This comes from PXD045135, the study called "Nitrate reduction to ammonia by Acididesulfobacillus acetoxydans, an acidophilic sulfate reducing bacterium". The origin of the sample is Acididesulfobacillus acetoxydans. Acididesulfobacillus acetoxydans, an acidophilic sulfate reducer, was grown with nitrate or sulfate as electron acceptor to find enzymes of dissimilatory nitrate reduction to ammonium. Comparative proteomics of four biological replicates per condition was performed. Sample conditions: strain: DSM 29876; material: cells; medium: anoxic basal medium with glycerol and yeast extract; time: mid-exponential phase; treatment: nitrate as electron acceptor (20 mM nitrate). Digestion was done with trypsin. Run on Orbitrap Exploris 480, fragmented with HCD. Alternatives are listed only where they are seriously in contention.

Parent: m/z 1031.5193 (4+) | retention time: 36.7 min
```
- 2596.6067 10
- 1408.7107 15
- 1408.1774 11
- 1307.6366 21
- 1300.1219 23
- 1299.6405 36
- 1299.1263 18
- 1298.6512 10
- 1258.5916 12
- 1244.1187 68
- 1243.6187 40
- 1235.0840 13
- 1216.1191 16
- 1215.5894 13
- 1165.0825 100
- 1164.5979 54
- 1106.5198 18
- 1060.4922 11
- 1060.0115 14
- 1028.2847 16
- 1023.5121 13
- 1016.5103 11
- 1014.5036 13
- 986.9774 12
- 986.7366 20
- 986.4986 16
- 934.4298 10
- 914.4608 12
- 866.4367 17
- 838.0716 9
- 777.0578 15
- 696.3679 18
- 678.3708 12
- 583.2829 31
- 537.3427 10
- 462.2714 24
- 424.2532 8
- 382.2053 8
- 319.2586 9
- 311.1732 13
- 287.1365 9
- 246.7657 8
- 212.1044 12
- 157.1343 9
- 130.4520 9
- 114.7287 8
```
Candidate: ASNPNVILVDNGDSIQGTPLSYYYDKIDTKSEYPFAK 0.60
Identified fragments:
```
- 2596.6067 10 (none)
- 1408.7107 15 (none)
- 1408.1774 11 (none)
- 1307.6366 21 (y(22)²⁺)
- 1300.1219 23 (none)
- 1299.6405 36 (none)
- 1299.1263 18 (y(22)-NH3²⁺)
- 1298.6512 10 (y(11))
- 1258.5916 12 (none)
- 1244.1187 68 (y(21)²⁺ isotope)
- 1243.6187 40 (y(21)²⁺)
- 1235.0840 13 (y(21)-NH3²⁺)
- 1216.1191 16 (none)
- 1215.5894 13 (none)
- 1165.0825 100 (none)
- 1164.5979 54 (none)
- 1106.5198 18 (none)
- 1060.4922 11 (none)
- 1060.0115 14 (none)
- 1028.2847 16 (none)
- 1023.5121 13 (none)
- 1016.5103 11 (none)
- 1014.5036 13 (none)
- 986.9774 12 (none)
- 986.7366 20 (none)
- 986.4986 16 (none)
- 934.4298 10 (none)
- 914.4608 12 (none)
- 866.4367 17 (none)
- 838.0716 9 (none)
- 777.0578 15 (none)
- 696.3679 18 (b(7))
- 678.3708 12 (none)
- 583.2829 31 (b(6))
- 537.3427 10 (PNVIL internal)
- 462.2714 24 (y(4))
- 424.2532 8 (PNVI internal)
- 382.2053 8 (none)
- 319.2586 9 (none)
- 311.1732 13 (PNV internal)
- 287.1365 9 (QGT internal)
- 246.7657 8 (none)
- 212.1044 12 (none)
- 157.1343 9 (none)
- 130.4520 9 (none)
- 114.7287 8 (none)
```